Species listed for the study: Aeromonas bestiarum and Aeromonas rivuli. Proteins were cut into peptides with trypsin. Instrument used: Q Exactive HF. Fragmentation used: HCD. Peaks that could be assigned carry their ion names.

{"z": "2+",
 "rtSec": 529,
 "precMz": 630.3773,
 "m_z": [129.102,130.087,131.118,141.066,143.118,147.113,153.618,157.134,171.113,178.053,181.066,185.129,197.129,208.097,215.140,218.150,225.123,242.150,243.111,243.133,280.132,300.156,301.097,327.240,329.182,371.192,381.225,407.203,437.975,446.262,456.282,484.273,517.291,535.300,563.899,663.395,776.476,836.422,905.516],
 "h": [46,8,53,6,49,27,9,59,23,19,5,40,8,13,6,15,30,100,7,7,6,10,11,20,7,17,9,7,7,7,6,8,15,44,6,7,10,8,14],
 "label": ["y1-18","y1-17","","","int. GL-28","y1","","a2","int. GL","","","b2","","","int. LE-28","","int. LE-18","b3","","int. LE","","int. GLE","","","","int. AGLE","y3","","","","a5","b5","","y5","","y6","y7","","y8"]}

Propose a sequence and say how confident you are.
{"LAGLEIKPGPHK": 0.99}

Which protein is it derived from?
Cysteine synthase (cysK, A0AAP4JBB5, Aeromonas bestiarum), residues 214 to 225.